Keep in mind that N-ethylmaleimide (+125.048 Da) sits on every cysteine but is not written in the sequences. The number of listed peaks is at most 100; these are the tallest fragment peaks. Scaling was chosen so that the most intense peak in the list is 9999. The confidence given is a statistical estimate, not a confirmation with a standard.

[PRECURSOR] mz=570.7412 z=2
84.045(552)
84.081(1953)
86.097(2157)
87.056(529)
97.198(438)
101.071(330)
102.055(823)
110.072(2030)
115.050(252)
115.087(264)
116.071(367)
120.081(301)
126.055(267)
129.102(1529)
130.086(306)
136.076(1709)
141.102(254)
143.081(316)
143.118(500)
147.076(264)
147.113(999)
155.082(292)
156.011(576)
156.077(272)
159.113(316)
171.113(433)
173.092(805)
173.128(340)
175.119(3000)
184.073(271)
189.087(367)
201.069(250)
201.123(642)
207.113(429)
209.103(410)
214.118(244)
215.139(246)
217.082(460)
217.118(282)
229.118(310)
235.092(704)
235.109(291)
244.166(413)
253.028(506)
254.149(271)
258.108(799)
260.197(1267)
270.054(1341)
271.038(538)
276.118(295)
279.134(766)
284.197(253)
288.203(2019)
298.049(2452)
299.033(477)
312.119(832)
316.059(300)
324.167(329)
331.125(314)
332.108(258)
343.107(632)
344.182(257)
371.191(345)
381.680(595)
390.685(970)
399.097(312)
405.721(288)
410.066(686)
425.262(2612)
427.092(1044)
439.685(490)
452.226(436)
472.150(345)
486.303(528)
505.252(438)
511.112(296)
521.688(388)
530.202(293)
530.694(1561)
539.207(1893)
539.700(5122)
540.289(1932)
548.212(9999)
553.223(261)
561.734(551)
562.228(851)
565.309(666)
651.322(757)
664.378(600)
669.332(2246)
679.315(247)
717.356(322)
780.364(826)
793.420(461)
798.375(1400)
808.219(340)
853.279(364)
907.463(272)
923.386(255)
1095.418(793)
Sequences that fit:
1) CNEEDHLR	99%
PTMs: only the fixed ones
Chemical formula: C45H69N15O18S
Calculated mass: 1139.4666 Da
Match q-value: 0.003
Protein's organism: Caenorhabditis elegans
Precursor neutral mass: 1139.468 Da
Stretches of unproven order: C1-N2
Labelled peaks: 84.045: imm(E-H2O), 86.097: imm(L/I), 87.056: imm(N), 102.055: imm(E), 110.072: imm(H), 175.119: y1, 201.069: a1, 288.203: y2, 343.107: b2, 390.685: y6-H2O 2+, 425.262: y3, 472.150: b3, 540.289: y4, 561.734: precursor-H2O 2+, 562.228: precursor-NH3 2+, 651.322: y5-H2O, 669.332: y5, 780.364: y6-H2O, 798.375: y6, 853.279: b6

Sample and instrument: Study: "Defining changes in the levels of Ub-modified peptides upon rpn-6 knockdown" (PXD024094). Material from Caenorhabditis elegans was analysed. Study of how proteasome loss changes ubiquitinated peptides in young adult Caenorhabditis elegans. Day-5 adult worms were fed control vector RNAi or rpn-6 RNAi, and diGly-modified peptides were enriched and quantified label-free. Sample conditions: material: whole worms; genotype: wild type; time: day 5 of adulthood; extract: diGly (K-ε-GG) peptide enrichment; treatment: vector RNAi (control). Proteins were cut into peptides with trypsin. Instrument and fragmentation method: Q Exactive HF, HCD.